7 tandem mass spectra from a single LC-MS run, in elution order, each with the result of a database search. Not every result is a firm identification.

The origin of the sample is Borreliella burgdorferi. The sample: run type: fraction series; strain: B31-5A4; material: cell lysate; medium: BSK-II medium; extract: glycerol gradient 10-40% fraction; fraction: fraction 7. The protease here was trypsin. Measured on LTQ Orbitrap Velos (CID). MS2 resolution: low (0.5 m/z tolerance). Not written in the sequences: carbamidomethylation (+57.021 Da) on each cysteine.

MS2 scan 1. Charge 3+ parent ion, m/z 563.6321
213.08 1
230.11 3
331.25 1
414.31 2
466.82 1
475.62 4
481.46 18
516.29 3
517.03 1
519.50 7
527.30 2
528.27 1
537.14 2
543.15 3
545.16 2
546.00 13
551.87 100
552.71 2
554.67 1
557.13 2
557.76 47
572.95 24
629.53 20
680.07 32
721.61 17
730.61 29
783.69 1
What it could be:
1) DNTTIINTGNKEQIK (probable, 90%)
Monoisotopic mass: 1687.8741 Da
Intensity explained: 58%
Cleavages seen: 5 of 14
Neutral mass: 1687.874 Da
Residues the ladder does not order: D1-N2, N7-K15
Explained peaks:
557.76: prec-H2O³⁺
680.07: y12²⁺
730.61: y13²⁺
572.95: y10²⁺
629.53: y11²⁺
481.46: y13-H2O³⁺
721.61: y13-H2O²⁺
230.11: b2
516.29: y9²⁺
527.30: b5-H2O
545.16: b5
528.27: b5-H2O 13C

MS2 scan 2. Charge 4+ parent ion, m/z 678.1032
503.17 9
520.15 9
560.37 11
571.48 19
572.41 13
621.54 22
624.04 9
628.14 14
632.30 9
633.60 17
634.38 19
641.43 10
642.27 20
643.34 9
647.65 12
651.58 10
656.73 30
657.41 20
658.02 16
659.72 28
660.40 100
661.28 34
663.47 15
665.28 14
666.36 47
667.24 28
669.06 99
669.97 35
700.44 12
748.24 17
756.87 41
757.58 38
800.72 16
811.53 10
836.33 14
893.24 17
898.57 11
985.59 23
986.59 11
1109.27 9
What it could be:
1) KITTKEEIAQVASISANNDSYIGEK (probable, 90%)
Monoisotopic mass: 2708.3869 Da
Intensity explained: 18%
Cleavages seen: 8 of 24
Neutral mass: 2708.384 Da
Residues the ladder does not order: K1-V11, D19-K25
Explained peaks:
756.87: b14²⁺
656.73: b12²⁺
621.54: b11²⁺
893.24: b17²⁺
800.72: b15²⁺
836.33: b16²⁺
700.44: b13²⁺
811.53: y7

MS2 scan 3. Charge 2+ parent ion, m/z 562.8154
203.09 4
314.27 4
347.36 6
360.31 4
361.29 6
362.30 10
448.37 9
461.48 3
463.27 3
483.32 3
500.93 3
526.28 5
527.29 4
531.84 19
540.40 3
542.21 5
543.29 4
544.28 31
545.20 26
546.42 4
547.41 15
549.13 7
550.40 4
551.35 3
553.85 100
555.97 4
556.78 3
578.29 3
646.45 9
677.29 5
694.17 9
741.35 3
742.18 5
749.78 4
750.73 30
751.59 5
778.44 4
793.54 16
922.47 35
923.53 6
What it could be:
1) TTEFVVTSLK (confident, 99%)
Monoisotopic mass: 1123.6125 Da
Intensity explained: 52%
Cleavages seen: 6 of 9
Neutral mass: 1123.616 Da
Residues the ladder does not order: S8-K10
Explained peaks:
553.85: prec-H2O²⁺
922.47: y8
793.54: y7
547.41: y5
646.45: y6
448.37: y4
347.36: y3
923.53: y8 13C
677.29: b6
550.40: a5
778.44: b7
203.09: b2
314.27: b3-H2O
578.29: b5

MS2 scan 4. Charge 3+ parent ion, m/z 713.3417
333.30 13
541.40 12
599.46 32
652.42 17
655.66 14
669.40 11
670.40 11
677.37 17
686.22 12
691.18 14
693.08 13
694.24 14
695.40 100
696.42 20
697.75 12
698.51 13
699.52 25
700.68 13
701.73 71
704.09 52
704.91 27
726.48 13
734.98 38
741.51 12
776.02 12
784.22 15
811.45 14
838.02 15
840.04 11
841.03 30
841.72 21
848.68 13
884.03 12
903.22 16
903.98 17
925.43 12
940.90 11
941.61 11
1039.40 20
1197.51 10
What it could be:
1) EEIAQVASISANNDSYIGEK (probable, 90%)
Monoisotopic mass: 2137.0175 Da
Intensity explained: 36%
Cleavages seen: 10 of 19
Neutral mass: 2137.003 Da
Residues the ladder does not order: Q5-V6, S8-I9, S10-A11, D14-I17, G18-K20
Explained peaks:
734.98: y14²⁺
599.46: y11²⁺
699.52: y13²⁺
1039.40: y9
652.42: b6-H2O
838.02: b16-H2O²⁺
655.66: b13-H2O²⁺ or y12²⁺
811.45: y7
848.68: y16²⁺
333.30: y3
884.03: y17²⁺
741.51: b7
541.40: b11-H2O²⁺
925.43: y8
670.40: b6
941.61: b9
940.90: y18²⁺
1197.51: y11

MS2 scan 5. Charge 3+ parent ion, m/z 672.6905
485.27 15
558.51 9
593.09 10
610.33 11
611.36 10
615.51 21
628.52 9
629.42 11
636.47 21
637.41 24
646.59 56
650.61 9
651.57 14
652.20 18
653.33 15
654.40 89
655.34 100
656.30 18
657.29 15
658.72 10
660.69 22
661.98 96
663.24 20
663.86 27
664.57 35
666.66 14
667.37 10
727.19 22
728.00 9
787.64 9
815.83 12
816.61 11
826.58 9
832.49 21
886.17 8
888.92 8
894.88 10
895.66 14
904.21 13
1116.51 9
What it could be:
1) NIAELYNQGILISNSGGPR (possible, 60%)
2) something unlisted (possible, 40%)
Neutral mass: 2015.050 Da
Explained peaks:
615.51: b11²⁺
815.83: b15²⁺
894.88: y17²⁺
1116.51: b10

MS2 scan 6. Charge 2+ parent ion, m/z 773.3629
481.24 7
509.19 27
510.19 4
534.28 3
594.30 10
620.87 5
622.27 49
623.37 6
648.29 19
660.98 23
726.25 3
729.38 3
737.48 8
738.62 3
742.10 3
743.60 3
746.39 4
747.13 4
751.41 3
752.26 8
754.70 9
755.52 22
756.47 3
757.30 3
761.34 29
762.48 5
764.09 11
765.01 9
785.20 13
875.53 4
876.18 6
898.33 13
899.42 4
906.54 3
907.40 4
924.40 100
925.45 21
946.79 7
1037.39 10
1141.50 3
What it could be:
1) [Gln->pyro-Glu]-QNPWIYLNEEEK (confident, 99%)
Monoisotopic mass: 1544.7147 Da
Intensity explained: 77%
Cleavages seen: 7 of 11
Neutral mass: 1544.711 Da
Residues the ladder does not order: Q1-N2, P3-W4, E10-K12
Explained peaks:
924.40: y7
622.27: b5
761.34: y6
509.19: b4
660.98: y10²⁺
925.45: y7 13C
648.29: y5
898.33: b7
785.20: b6
764.09: prec-H2O²⁺
594.30: a5
1037.39: y8
481.24: a4
623.37: b5 13C
762.48: y6 13C
907.40: y7-NH3
899.42: b7 13C
510.19: b4 13C
1141.50: b9
906.54: y7-H2O
534.28: y4

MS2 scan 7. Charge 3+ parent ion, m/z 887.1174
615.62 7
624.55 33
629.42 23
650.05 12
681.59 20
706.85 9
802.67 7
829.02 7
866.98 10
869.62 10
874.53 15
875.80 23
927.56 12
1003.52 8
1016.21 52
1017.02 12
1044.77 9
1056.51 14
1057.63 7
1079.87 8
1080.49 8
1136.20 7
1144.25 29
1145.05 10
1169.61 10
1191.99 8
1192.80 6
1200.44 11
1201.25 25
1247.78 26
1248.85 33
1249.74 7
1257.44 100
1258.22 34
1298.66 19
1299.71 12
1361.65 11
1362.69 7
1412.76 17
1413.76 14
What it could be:
1) DGVSVAREIELENPFENMGAQLLK (confident, 99%)
Monoisotopic mass: 2658.3323 Da
Intensity explained: 73%
Cleavages seen: 13 of 23
Neutral mass: 2658.330 Da
Residues the ladder does not order: D1-I9, P14-F15, N17-M18
Explained peaks:
1257.44: b23²⁺
1016.21: b18²⁺
624.55: y11²⁺
1144.25: b21²⁺
1247.78: y11
629.42: y6
681.59: y12²⁺
1298.66: b12
1412.76: b13
874.53: y8
1413.76: b13 13C
1056.51: b10
1299.71: b12 13C
927.56: b9
650.05: b12²⁺
1361.65: y12
1200.44: b22²⁺
866.98: y15²⁺
1169.61: b11
1044.77: b19²⁺
706.85: b13²⁺
1003.52: y9
1080.49: b20²⁺
1362.69: y12 13C
829.02: b15²⁺
802.67: y14²⁺
1057.63: b10 13C